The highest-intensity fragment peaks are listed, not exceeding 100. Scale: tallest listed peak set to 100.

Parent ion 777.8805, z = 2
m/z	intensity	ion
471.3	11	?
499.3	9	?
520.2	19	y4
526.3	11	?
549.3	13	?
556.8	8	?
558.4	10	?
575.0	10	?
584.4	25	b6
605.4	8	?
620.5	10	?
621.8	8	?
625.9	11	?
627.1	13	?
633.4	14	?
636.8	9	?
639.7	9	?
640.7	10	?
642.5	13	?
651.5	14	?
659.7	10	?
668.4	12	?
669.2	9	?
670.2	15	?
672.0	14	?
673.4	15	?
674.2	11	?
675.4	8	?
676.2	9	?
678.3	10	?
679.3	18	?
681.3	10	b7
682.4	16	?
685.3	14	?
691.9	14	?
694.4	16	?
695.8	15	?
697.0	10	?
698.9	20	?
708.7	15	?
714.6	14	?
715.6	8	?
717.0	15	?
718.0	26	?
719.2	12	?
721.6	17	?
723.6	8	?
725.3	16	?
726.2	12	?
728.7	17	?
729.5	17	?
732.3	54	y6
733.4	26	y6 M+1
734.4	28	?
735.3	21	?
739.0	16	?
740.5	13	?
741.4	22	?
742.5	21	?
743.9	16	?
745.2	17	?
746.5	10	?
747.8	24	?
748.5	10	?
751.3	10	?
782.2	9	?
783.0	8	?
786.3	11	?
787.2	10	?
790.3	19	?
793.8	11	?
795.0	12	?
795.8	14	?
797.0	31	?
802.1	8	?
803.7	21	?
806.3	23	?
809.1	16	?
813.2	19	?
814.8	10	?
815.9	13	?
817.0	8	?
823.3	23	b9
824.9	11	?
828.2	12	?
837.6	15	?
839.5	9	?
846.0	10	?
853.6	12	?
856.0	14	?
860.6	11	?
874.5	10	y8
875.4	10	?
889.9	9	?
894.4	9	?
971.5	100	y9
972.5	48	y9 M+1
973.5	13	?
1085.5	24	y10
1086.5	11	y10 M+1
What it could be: {"LPSTANPAAPDMVDR": "99%"}
Mods: none
Formula: C65H107N19O23S
Monoisotopic mass: 1553.7508 Da
Bonds covered: 5 of 14
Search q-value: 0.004
Stretches of unproven order: L1-A5, P10-D11, M12-R15

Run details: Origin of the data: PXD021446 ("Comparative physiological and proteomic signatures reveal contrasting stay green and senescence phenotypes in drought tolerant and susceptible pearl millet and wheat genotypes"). Species listed for the study: Triticum aestivum and [Pennisetum] glaucum subsp. monodii. Sample conditions: extract: total protein, SDS-PAGE pre-fractionated, in-gel tryptic digest. Digest: trypsin. Fragment spectra were generated by CID and measured on LTQ Orbitrap Elite. Expect fragment mass errors of up to 0.5 m/z.